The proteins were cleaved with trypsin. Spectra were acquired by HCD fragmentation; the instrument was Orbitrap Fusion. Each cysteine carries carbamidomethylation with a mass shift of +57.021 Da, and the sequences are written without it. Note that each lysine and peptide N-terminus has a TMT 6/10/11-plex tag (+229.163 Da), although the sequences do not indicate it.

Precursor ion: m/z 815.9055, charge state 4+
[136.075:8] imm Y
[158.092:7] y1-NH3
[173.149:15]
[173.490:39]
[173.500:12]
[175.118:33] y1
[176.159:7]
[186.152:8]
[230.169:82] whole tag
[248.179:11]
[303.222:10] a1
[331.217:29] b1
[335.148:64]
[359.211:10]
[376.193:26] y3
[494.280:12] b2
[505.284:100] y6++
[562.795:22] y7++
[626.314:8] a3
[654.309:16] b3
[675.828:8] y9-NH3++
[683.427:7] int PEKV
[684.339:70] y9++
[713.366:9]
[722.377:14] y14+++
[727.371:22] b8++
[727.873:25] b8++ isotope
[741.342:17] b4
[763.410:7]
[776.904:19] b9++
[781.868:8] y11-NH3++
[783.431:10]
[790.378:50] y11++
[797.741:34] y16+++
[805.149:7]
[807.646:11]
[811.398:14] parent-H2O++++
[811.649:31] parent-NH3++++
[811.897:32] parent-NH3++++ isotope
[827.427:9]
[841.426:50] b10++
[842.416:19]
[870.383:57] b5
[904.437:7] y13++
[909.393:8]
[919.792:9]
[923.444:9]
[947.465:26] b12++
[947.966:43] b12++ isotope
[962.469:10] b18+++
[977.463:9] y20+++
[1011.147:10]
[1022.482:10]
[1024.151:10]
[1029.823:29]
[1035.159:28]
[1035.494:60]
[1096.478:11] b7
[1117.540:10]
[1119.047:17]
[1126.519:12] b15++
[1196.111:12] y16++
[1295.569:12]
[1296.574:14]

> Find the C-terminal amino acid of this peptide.
R (arginine).

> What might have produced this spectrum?
TYCSEPEKVEPDNEDFKESNR
ID confidence: 99%

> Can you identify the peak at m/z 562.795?
m/z 562.795 is y7++: the last 7 residues (DFKESNR), charge 2+.